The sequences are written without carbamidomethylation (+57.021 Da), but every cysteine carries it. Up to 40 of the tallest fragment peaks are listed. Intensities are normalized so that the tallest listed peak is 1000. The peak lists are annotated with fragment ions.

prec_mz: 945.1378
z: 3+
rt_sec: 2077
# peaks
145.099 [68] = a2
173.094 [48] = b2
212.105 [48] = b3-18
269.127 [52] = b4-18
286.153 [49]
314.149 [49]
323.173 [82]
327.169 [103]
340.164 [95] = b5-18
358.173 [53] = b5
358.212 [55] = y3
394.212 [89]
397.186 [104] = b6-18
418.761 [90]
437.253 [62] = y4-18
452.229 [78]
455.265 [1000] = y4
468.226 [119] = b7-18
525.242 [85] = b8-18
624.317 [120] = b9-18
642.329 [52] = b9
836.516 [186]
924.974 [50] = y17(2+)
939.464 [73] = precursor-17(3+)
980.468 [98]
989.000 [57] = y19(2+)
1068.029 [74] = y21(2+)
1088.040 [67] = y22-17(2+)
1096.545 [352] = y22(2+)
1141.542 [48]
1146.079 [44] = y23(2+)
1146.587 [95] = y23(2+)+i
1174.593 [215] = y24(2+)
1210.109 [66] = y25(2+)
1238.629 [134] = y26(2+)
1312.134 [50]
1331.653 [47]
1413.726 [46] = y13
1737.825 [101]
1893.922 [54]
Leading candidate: TAGGAGAGVGGTGAGLQHSQDSSLNQVPPNK - highly likely, 90%
Mods: none
Formula: C116H189N39O44
Calculated monoisotopic mass: 2832.3751 Da
Mass error: +5.8 ppm
Bond coverage: 12 of 30
Taxon: Homo sapiens
Precursor neutral mass: 2832.392 Da
Residues the ladder does not order: T1-A2, G3-A5, G11-T12, G13-A14, G15-H18, S19-V27, P29-K31

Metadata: Source species: Homo sapiens. Dissociation method: HCD.